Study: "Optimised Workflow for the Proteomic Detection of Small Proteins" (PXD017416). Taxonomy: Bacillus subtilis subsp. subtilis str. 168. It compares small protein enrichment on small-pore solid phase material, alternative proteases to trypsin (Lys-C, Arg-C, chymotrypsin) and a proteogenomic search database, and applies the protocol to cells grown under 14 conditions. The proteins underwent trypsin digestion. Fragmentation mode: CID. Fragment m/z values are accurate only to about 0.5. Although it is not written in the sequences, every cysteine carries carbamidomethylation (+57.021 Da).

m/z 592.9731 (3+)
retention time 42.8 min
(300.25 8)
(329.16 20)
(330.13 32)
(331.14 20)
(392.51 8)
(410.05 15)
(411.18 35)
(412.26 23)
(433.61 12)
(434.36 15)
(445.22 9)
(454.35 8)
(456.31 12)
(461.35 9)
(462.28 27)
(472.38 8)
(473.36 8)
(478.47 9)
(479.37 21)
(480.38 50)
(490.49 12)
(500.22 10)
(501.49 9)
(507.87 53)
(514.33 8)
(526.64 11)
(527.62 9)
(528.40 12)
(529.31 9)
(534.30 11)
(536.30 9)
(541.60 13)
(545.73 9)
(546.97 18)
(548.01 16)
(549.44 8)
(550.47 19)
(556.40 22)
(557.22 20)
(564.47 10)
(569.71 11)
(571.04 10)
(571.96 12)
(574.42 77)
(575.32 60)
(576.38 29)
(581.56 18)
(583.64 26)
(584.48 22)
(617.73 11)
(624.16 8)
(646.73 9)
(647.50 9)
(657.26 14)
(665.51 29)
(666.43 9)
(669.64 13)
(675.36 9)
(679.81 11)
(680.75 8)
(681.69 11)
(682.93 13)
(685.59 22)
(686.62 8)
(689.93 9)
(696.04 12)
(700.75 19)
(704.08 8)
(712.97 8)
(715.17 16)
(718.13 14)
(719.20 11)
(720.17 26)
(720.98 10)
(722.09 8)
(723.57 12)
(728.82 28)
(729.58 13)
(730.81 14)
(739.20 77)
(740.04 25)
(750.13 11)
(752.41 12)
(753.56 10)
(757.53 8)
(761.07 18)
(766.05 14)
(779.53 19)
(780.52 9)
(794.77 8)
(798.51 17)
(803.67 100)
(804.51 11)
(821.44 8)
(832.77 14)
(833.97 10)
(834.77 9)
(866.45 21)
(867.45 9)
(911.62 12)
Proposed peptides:
#1 LWKQLEISNDDFIR | 90%
Chemical formula: C81H125N21O24 | Matched intensity: 17% | Backbone bonds with an ion: 9 of 13 | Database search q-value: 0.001 | Source protein: Methionine--tRNA ligase (metG, P37465) | Position in protein: 84-97 | Taxon: Bacillus subtilis | Measured neutral mass: 1775.897 Da | Residues the ladder does not order: K3-Q4, D11-R14
What each peak is:
550.47 y4+
665.51 y5+
779.53 y6+
866.45 y7+
490.49 y8++
739.20 y12++
832.77 y13++
300.25 b2+
556.40 b4+
669.64 b5+
798.51 b6+
911.62 b7+
666.43 y5+ M+1
780.52 y6+ M+1
867.45 y7+ M+1